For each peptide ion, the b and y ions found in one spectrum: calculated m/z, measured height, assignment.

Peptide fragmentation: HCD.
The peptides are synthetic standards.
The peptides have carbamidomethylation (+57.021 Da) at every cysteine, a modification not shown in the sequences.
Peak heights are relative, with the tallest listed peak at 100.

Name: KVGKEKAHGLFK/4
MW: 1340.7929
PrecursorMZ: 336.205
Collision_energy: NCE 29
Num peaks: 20
147.113 55 y1
285.192 14 b3
294.181 84 y2
301.176 22 y5(2+)
336.695 10 y6(2+)
353.210 12 y9(3+)
372.217 55 y10(3+)
399.236 8 b11(3+)
400.742 20 y7(2+)
405.240 94 y11(3+)
407.265 12 y3
464.287 63 y4
468.275 6 b9(2+)
524.817 8 b10(2+)
529.311 16 y9(2+)
557.822 100 y10(2+)
601.346 18 y5
672.383 31 y6
800.478 10 y7
929.520 12 y8

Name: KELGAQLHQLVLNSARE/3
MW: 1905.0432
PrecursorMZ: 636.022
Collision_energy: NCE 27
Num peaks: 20
148.060 31 y1
371.229 15 b3
439.248 31 b8(2+)
462.231 8 y4
503.277 77 b9(2+)
559.819 54 b10(2+)
576.274 31 y5
583.817 15 y10(2+)
609.354 54 b11(2+)
665.896 15 b12(2+)
689.358 62 y6
739.907 8 y13(2+)
740.430 15 b7
768.418 38 y14(2+)
788.426 69 y7
824.960 100 y15(2+)
877.489 23 b8
889.481 77 y16(2+)
901.510 46 y8
1029.569 31 y9

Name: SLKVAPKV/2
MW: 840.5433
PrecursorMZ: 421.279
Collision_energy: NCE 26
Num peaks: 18
118.086 19 y1
201.123 42 b2
246.181 18 y2
250.166 2 b5(2+)
298.692 5 b6(2+)
321.221 100 y6(2+)
329.218 11 b3
343.234 72 y3
362.739 40 b7(2+)
377.763 16 y7(2+)
414.271 44 y4
428.287 29 b4
499.324 63 b5
513.340 52 y5
596.377 22 b6
641.434 58 y6
724.472 9 b7
754.519 1 y7

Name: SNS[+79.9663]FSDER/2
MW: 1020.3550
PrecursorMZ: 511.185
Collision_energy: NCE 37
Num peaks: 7
175.119 44 y1
202.082 19 b2
304.162 100 y2
419.188 14 y3
506.221 64 y4
653.289 25 y5
820.287 3 y6

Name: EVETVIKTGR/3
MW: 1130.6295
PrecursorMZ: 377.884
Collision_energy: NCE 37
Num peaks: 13
175.119 44 y1
229.118 5 b2
231.145 6 y4(2+)
232.140 10 y2
287.687 9 y5(2+)
333.188 61 y3
337.221 6 y6(2+)
387.745 5 y7(2+)
452.267 6 y8(2+)
461.283 100 y4
574.367 77 y5
673.436 18 y6
774.483 8 y7

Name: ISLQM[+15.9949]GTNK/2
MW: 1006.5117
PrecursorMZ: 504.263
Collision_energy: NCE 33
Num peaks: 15
147.113 31 y1
201.123 60 b2
261.156 20 y2
314.207 2 b3
347.663 8 y6(2+)
362.203 11 y3
404.205 11 y7(2+)
419.225 47 y4
442.266 2 b4
447.721 3 y8(2+)
566.260 61 y5
694.319 49 y6
747.371 3 b7
807.403 48 y7
894.435 100 y8

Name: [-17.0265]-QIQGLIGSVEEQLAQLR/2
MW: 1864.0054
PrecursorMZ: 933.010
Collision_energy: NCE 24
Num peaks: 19
175.119 17 y1
288.203 31 y2
353.182 10 b3
410.203 79 b4
416.262 29 y3
487.299 24 y4
523.287 100 b5
600.383 9 y5
636.372 42 b6
693.393 18 b7
728.441 8 y6
780.425 4 b8
857.484 9 y7
986.527 26 y8
1085.595 9 y9
1172.627 10 y10
1229.648 55 y11
1342.733 14 y12
1378.721 6 b13

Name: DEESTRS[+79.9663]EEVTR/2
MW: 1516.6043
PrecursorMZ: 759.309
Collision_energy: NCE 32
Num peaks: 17
175.119 25 y1
245.077 11 b2
276.167 17 y2
374.119 5 b3
375.235 26 y3
478.714 3 y7(2+)
504.278 18 y4
529.237 6 y8(2+)
572.753 14 y9(2+)
633.320 12 y5
637.275 8 y10(2+)
701.796 100 y11(2+)
718.300 11 b6
800.319 7 y6
885.299 4 b7
1143.384 9 b9
1242.452 12 b10

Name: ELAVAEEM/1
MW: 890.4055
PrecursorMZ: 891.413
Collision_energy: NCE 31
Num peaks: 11
150.058 12 y1
243.134 34 b2
279.101 11 y2
314.171 100 b3
408.144 4 y3
413.239 21 b4
479.181 6 y4
484.277 12 b5
578.249 4 y5
613.319 7 b6
742.362 2 b7

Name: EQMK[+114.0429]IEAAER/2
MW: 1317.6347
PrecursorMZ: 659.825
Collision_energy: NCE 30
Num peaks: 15
175.119 14 y1
258.108 24 b2
304.162 8 y2
375.199 18 y3
389.149 3 b3
446.236 38 y4
465.754 13 y7(2+)
531.274 30 y8(2+)
575.278 85 y5
595.303 2 y9(2+)
631.287 4 b4
688.362 100 y6
744.371 2 b5
930.500 39 y7
1061.541 38 y8

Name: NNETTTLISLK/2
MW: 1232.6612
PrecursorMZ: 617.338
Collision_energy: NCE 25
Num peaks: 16
147.113 9 y1
229.093 59 b2
260.197 6 y2
347.229 49 y3
358.136 36 b3
459.183 9 b4
460.313 19 y4
560.316 7 y10(2+)
573.397 15 y5
674.445 28 y6
774.363 2 b7
775.492 61 y7
876.540 100 y8
887.447 3 b8
1005.583 66 y9
1119.626 2 y10

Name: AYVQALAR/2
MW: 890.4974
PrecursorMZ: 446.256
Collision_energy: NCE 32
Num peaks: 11
175.119 16 y1
235.108 48 b2
246.156 10 y2
329.206 2 y6(2+)
334.176 4 b3
359.240 11 y3
430.277 55 y4
462.235 2 b4
558.336 100 y5
657.404 95 y6
820.468 5 y7

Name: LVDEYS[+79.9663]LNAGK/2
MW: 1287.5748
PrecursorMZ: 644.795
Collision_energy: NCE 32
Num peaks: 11
147.113 24 y1
204.134 32 y2
213.160 100 b2
275.171 34 y3
328.187 42 b3
389.214 70 y4
502.298 27 y5
669.297 22 y6
832.360 17 y7
1076.430 87 y9
1175.498 12 y10

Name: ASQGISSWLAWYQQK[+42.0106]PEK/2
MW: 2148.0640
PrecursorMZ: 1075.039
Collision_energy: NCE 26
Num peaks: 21
147.113 3 y1
344.156 26 b4
373.208 64 y3
457.241 11 b5
543.314 22 y4
631.305 4 b7
671.372 12 y5
799.431 24 y6
817.384 9 b8
930.468 12 b9
962.494 63 y7
996.005 9 y16(2+)
1001.505 17 b10
1148.573 85 y8
1187.584 6 b11
1219.611 100 y9
1332.695 52 y10
1518.774 27 y11
1605.806 24 y12
1606.765 7 b14
1692.838 46 y13